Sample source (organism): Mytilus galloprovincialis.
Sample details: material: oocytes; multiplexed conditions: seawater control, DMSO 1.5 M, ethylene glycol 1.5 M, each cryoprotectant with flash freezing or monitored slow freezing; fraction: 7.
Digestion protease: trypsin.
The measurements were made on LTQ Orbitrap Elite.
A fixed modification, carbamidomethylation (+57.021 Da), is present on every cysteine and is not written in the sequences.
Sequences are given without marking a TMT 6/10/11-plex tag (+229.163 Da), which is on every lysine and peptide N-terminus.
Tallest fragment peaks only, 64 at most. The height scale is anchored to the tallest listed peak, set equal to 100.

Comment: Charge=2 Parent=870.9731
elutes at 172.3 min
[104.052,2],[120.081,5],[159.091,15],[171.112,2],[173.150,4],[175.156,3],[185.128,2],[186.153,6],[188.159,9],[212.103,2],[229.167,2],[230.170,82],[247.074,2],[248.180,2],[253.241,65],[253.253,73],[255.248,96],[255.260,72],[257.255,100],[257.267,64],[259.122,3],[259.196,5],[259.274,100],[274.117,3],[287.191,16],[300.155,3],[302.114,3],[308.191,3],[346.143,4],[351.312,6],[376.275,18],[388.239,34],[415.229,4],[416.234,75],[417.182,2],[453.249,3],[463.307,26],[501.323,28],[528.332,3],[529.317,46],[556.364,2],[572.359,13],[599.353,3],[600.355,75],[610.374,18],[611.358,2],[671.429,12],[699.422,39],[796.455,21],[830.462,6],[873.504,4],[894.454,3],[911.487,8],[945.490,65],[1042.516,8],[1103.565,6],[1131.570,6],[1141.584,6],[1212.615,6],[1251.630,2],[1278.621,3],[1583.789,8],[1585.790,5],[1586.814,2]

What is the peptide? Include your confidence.
1) GEIAVMDWFSK (99%)

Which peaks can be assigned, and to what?
imm(M) = 104.052 | imm(F) = 120.081 | imm(W) = 159.091 | internal AV = 171.112 | internal IA = 185.128 | tag ion = 230.170 | internal MD = 247.074 | a1 = 259.196 | internal DW-CO = 274.117 | b1 = 287.191 | internal DW = 302.114 | internal VMD = 346.143 | y1 = 376.275 | a2 = 388.239 | b2 = 416.234 | internal AVMD = 417.182 | y2 = 463.307 | a3 = 501.323 | b3 = 529.317 | a4 = 572.359 | b4 = 600.355 | y3 = 610.374 | a5 = 671.429 | b5 = 699.422 | y4 = 796.455 | b6 = 830.462 | y5-NH3 = 894.454 | y5 = 911.487 | b7 = 945.490 | y6 = 1042.516 | b8 = 1131.570 | y7 = 1141.584 | y8 = 1212.615

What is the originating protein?
Granulins domain-containing protein (MGAL_10B088499, A0A8B6H4V6), residues 158 to 168.

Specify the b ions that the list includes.
b1, b2, b3, b4, b5, b6, b7 and b8.

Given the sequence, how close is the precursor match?
A theoretical m/z of 870.9734 puts the error at -0.3 ppm.

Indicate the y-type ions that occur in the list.
y1, y2, y3, y4, y5, y6, y7 and y8.